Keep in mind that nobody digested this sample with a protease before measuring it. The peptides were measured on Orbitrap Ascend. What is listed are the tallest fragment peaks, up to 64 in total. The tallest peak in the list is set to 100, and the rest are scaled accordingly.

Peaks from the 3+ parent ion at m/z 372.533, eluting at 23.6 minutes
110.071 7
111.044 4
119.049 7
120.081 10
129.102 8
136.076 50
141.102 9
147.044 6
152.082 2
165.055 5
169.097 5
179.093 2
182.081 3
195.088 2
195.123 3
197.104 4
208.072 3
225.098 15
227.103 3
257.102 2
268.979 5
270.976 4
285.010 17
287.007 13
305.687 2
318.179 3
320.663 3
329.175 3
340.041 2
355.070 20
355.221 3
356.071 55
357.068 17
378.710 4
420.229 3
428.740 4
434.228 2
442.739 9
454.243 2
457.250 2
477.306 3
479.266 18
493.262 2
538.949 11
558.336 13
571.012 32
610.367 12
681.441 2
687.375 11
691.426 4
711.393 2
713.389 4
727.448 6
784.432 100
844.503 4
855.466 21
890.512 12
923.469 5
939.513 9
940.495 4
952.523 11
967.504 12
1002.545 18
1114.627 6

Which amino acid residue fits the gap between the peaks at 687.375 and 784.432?
A residue mass of 97.053, that of proline (P), matches the observed gap of 97.057.

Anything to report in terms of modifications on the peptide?
Nope.

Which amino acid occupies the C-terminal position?
Alanine, written A.

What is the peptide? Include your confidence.
  YPAPEKRPSA (99%)

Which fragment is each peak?
558.336: y5; 687.375: y6; 784.432: y7; 855.466: y8; 952.523: y9; 318.179: y9(3+); 939.513: b8; 136.076: immonium Y